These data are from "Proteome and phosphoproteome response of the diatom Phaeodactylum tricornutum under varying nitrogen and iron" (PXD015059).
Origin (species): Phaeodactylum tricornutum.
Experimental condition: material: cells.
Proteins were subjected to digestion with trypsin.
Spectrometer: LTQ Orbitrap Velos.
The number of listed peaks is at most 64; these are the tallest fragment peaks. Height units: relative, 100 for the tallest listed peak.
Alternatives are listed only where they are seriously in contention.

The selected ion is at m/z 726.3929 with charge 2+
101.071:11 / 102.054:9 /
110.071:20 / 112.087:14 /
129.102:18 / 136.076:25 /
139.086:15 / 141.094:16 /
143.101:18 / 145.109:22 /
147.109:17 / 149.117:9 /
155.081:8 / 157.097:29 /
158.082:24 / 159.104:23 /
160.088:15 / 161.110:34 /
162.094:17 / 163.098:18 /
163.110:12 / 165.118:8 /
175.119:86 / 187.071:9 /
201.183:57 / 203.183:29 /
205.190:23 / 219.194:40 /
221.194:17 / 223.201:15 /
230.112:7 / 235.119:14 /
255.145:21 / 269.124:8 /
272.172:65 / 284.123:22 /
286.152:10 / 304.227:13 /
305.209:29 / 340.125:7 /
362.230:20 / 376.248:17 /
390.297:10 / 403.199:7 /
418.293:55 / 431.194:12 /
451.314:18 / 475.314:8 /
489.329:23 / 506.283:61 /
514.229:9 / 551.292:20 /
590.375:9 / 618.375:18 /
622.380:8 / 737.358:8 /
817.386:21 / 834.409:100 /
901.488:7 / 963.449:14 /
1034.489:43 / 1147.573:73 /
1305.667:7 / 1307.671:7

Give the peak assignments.
175.119 [y1 +R], 551.292 [y4 +FTQ], 737.358 [y6 +GE], 834.409 [y7 +P], 963.449 [y8 +E], 1034.489 [y9 +A], 418.293 [b1 +[iTRAQ8plex]-L], 489.329 [b2 +A], 618.375 [b3 +E], 901.488 [b6 +PGE], 286.152 [y2-NH3], 817.386 [y7-NH3], 390.297 [a1], 590.375 [a3], 284.123 [internal-EPG], 431.194 [internal-PGEF], 101.071 [Q immonium], 102.054 [E immonium], 112.087 [R-NH3 immonium], 305.209 [whole tag]

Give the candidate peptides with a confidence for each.
[iTRAQ8plex]-LAEPGEFTQR
Chance of being right: 99%

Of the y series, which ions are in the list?
y1, y4, y6, y7, y8 and y9.